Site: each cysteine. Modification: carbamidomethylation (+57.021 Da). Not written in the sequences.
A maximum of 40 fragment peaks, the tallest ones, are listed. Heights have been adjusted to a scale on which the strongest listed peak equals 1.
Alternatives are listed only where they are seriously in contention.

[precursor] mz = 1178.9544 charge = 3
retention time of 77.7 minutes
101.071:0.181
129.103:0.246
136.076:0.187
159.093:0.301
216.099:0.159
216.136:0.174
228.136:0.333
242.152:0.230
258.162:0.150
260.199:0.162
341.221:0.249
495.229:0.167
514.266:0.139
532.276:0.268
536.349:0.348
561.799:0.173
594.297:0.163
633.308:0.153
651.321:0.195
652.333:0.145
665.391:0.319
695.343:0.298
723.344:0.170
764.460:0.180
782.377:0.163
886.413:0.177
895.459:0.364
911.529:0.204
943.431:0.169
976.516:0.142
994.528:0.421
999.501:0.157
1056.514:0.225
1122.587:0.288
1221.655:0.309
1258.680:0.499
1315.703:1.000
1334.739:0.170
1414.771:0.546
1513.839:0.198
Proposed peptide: STSKQYSLVQVIQASSQWVVGPSYFVEYLIK (prob. 99%)
Modified residues: none; Molecular formula: C165H252N38O48; Calculated mass: 3533.8446 Da; Precursor error: -0.9 ppm; Share of listed intensity explained: 86%; Bonds covered: 17 of 30; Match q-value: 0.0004; Organism: Zalophus californianus
Labelled peaks: 101.07 is imm. Q, 129.10 is y1-H2O, 136.08 is imm. Y, 159.09 is imm. W, 216.10 is internal SQ, 216.14 is internal SK, 228.14 is internal VQ, 242.15 is internal IQ, 260.20 is y2, 341.22 is internal LVQ, 495.23 is internal PSYF, 514.27 is b5-H2O, 532.28 is b5, 536.35 is y4, 561.80 is b10 2+, 594.30 is internal PSYFV, 665.39 is y5, 695.34 is b6, 723.34 is internal PSYFVE, 764.46 is y6, 782.38 is b7, 895.46 is b8, 911.53 is y7, 976.52 is b9-H2O, 994.53 is b9, 1122.59 is b10, 1221.66 is b11, 1258.68 is y10, 1315.70 is y11, 1334.74 is b12, 1414.77 is y12, 1513.84 is y13

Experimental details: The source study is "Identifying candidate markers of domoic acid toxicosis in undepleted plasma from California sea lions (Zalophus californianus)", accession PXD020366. The sample comes from Zalophus californianus. Recorded for this sample: material: plasma, undepleted. The digest was prepared with trypsin. MS/MS acquired on Orbitrap Fusion Lumos.